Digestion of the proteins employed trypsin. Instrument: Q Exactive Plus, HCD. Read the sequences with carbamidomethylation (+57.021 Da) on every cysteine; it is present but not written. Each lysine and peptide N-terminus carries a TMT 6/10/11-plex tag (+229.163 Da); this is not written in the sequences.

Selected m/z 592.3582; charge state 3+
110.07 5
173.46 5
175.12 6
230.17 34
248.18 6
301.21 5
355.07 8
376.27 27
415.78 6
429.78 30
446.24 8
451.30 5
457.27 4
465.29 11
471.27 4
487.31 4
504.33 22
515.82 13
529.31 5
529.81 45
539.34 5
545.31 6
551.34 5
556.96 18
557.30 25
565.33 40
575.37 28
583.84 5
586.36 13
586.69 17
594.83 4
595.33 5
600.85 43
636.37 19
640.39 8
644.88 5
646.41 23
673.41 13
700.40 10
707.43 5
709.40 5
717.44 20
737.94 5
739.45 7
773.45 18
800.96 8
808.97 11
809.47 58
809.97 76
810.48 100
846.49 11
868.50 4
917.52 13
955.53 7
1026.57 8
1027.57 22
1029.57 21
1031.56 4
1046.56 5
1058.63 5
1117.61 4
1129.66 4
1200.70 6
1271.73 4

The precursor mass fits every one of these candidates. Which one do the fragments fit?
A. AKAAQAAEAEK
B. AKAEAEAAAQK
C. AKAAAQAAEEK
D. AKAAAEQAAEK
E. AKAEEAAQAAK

B = AKAEAEAAAQK.

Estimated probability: 0.99
Interpreted peaks: {"cleaved tag": 230.17, "b1": 301.21, "y1": 376.27, "b4++": 429.78, "b5++": 465.29, "y2-NH3": 487.31, "y2": 504.33, "b6++": 529.81, "b7++": 565.33, "y3": 575.37, "parent-H2O+++": 586.36, "parent-NH3+++": 586.69, "b8++": 600.85, "b9++": 636.37, "y4": 646.41, "b10++": 700.40, "y5": 717.44, "y10++": 737.94, "y6": 846.49, "y7": 917.52, "y8": 1046.56, "b6": 1058.63, "y9": 1117.61, "b7": 1129.66, "b8": 1200.70, "b9": 1271.73}